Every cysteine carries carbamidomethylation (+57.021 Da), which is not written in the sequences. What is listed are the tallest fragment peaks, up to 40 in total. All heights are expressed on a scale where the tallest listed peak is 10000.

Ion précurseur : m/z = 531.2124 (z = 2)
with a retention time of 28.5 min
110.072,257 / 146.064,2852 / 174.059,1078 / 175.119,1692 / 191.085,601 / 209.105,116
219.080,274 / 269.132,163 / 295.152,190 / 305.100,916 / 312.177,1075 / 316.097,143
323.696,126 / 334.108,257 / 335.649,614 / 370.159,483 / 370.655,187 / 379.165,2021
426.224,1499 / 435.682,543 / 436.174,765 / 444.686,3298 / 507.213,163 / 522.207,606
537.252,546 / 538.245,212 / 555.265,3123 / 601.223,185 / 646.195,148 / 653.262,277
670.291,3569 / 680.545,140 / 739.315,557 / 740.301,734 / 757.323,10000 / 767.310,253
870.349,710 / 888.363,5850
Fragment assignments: 175.119: y1, 312.177: y2, 426.224: y3, 555.265: y4, 670.291: y5, 335.649: y5++, 757.323: y6, 379.165: y6++, 888.363: y7, 444.686: y7++, 174.059: b1, 305.100: b2, 295.152: y2-NH3, 537.252: y4-H2O, 269.132: y4-H2O++, 653.262: y5-NH3, 739.315: y6-H2O, 740.301: y6-NH3, 370.159: y6-H2O++, 370.655: y6-NH3++, 870.349: y7-H2O, 435.682: y7-H2O++, 436.174: y7-NH3++, 146.064: a1, 522.207: prec-H2O++, 191.085: MS-CO internal, 219.080: MS internal, 316.097: MSD-H2O internal, 334.108: MSD internal, 110.072: immonium H
Plausible peptides:
#1 [Acetyl]-MMSDENHR: confident
Chemical formula: C40H64N14O16S2
Theoretical neutral mass: 1060.4066 Da
Mass error: +3.4 ppm
Explained intensity: 97%
Protein: DDB1- and CUL4-associated factor 15 (DCAF15, Q66K64)
Organism: Homo sapiens
Measured neutral mass: 1060.410 Da

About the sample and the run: The analysed material came from Homo sapiens. Fragmentation was done with HCD.